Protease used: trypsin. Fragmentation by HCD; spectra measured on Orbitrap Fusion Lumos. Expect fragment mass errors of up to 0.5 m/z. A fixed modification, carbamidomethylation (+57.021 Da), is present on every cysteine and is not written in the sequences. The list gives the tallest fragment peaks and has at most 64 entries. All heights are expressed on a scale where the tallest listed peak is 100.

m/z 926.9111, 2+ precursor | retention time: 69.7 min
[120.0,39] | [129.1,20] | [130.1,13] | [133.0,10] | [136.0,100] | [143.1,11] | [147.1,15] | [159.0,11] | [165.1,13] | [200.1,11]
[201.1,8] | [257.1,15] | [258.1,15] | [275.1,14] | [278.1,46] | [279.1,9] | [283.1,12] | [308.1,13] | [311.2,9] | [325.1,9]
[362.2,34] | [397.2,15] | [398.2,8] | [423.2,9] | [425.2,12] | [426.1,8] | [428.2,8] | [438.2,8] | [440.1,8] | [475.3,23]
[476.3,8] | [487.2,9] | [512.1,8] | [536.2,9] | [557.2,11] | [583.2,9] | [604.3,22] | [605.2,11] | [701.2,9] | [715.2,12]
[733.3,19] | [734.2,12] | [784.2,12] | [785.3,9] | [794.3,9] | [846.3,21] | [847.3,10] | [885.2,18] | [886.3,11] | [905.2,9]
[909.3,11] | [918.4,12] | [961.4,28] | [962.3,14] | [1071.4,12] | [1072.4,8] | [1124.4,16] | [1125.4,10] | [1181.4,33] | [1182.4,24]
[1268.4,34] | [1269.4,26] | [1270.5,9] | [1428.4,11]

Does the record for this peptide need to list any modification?
No reportable modification.

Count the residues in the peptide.
16 residues in total.

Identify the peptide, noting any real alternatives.
1. GGYFCSGYDLEELSQK | 0.99

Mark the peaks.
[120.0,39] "imm. F" | [129.1,20] "y1-18" | [130.1,13] "unknown" | [133.0,10] "unknown" | [136.0,100] "imm. Y" | [143.1,11] "unknown" | [147.1,15] "y1" | [159.0,11] "unknown" | [165.1,13] "unknown" | [200.1,11] "unknown"
[201.1,8] "unknown" | [257.1,15] "y2-18" | [258.1,15] "y2-17" | [275.1,14] "y2" | [278.1,46] "b3" | [279.1,9] "unknown" | [283.1,12] "unknown" | [308.1,13] "unknown" | [311.2,9] "unknown" | [325.1,9] "unknown"
[362.2,34] "y3" | [397.2,15] "a4" | [398.2,8] "unknown" | [423.2,9] "unknown" | [425.2,12] "b4" | [426.1,8] "unknown" | [428.2,8] "unknown" | [438.2,8] "unknown" | [440.1,8] "unknown" | [475.3,23] "y4"
[476.3,8] "y4+i" | [487.2,9] "unknown" | [512.1,8] "unknown" | [536.2,9] "unknown" | [557.2,11] "a5" | [583.2,9] "unknown" | [604.3,22] "y5" | [605.2,11] "y5+i" | [701.2,9] "a7" | [715.2,12] "y6-18 or y12^2"
[733.3,19] "y6" | [734.2,12] "unknown" | [784.2,12] "unknown" | [785.3,9] "unknown" | [794.3,9] "unknown" | [846.3,21] "y7" | [847.3,10] "y7+i" | [885.2,18] "unknown" | [886.3,11] "unknown" | [905.2,9] "unknown"
[909.3,11] "unknown" | [918.4,12] "unknown" | [961.4,28] "y8" | [962.3,14] "y8+i" | [1071.4,12] "unknown" | [1072.4,8] "unknown" | [1124.4,16] "y9" | [1125.4,10] "y9+i" | [1181.4,33] "y10" | [1182.4,24] "y10+i"
[1268.4,34] "y11" | [1269.4,26] "y11+i" | [1270.5,9] "unknown" | [1428.4,11] "y12"

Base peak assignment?
m/z 136.0 is assigned as imm. Y, that is, the immonium ion of tyrosine.

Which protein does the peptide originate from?
Enoyl-CoA hydratase (A0A913XY50), residues 82 to 97.